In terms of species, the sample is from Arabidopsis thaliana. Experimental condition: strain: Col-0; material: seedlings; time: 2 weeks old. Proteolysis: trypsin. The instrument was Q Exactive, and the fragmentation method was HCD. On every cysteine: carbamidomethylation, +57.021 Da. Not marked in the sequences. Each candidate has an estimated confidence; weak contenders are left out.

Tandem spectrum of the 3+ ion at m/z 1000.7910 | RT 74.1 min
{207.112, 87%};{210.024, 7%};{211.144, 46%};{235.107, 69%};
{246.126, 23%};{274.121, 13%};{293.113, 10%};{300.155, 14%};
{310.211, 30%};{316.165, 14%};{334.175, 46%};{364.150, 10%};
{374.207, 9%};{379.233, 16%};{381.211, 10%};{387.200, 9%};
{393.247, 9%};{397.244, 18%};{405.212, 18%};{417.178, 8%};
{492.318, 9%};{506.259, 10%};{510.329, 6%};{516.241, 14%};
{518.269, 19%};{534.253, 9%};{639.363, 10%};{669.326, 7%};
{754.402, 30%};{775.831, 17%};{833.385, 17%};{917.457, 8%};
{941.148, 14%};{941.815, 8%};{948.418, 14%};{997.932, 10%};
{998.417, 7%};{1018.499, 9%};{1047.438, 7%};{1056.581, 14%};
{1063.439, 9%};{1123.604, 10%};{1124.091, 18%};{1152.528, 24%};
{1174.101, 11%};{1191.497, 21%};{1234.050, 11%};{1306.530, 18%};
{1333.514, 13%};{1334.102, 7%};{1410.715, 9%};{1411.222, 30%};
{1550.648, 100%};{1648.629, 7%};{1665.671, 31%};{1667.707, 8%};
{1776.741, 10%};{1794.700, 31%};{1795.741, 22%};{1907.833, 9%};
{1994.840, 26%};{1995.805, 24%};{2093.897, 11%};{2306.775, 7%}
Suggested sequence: SFVAEYPIVSIEDPFDQDDWEHYAK
Posterior probability: 99%
Mods: none
Calculated mass: 2999.3501 Da
Precursor mass error: +0.3 ppm
Explained intensity: 70%
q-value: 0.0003
Measured neutral mass: 2999.351 Da
Peaks accounted for:
a2: 207.11
int PI: 211.14
b2: 235.11
int EY: 293.11
int VAE: 300.16
int PIV: 310.21
b3-H2O: 316.17
b3: 334.18
int AEY: 364.15
int YPI: 374.21
y3: 381.21
b4-H2O: 387.20
int PIVS: 397.24
b4: 405.21
a5: 506.26
int PIVSI: 510.33
b5-H2O: 516.24
y4: 518.27
b5: 534.25
y12^2+: 775.83
y6: 833.39
y7: 948.42
y16^2+: 997.93
y17^2+: 1047.44
y8: 1063.44
y19^2+: 1152.53
y9: 1191.50
y20^2+: 1234.05
y10: 1306.53
y22^2+: 1334.10
y12: 1550.65
y13-NH3: 1648.63
y13: 1665.67
y14: 1794.70
y15: 1907.83
y16: 1994.84
y17: 2093.90